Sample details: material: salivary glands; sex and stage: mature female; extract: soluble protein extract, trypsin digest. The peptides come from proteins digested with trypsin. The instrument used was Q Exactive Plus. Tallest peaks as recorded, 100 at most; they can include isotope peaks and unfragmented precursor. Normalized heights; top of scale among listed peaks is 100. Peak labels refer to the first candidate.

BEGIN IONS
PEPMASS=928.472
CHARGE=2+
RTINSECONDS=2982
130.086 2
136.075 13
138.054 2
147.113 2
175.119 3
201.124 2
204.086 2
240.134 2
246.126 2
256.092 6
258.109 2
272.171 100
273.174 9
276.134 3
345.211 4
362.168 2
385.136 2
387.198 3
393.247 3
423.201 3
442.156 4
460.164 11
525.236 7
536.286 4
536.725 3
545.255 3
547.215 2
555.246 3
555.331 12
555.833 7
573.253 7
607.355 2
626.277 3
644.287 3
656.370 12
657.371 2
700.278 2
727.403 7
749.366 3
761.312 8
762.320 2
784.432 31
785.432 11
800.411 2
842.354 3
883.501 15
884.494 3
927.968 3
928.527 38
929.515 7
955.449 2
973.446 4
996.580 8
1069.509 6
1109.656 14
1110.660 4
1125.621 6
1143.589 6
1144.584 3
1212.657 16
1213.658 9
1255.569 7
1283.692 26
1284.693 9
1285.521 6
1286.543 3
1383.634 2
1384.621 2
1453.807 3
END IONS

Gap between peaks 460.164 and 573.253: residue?
For a gap of 113.089, the match is leucine or isoleucine (L/I), with residue mass 113.084.

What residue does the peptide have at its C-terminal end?
Arginine, written R.

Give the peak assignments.
175.119 y1 +R, 272.171 y2 +P, 387.198 y3 +D, 656.370 y6 +GLV, 727.403 y7 +A, 784.432 y8 +G, 883.501 y9 +V, 996.580 y10 +L, 1125.621 y11 +E, 1212.657 y12 +S, 1283.692 y13 +A, 1453.807 y15 +GI, 460.164 b5, 573.253 b6 +I, 644.287 b7 +A, 973.446 b10 +SEL, 256.092 b3-H2O, 385.136 b4-H2O, 442.156 b5-H2O, 555.246 b6-H2O, 626.277 b7-H2O, 842.354 b9-H2O, 545.255 a6, 258.109 AEG internal, 273.174 y2 isotope, 657.371 y6 isotope, 785.432 y8 isotope, 1213.658 y12 isotope, 1284.693 y13 isotope

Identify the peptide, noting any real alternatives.
1. DSAEGIASELVGAGLVDPR | 0.99

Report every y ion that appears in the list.
y1, y2, y3, y6, y7, y8, y9, y10, y11, y12, y13 and y15.

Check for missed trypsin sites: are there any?
The peptide contains none.

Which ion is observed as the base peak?
That's y2 at m/z 272.171, in other words the last 2 residues (PR), charge 1+.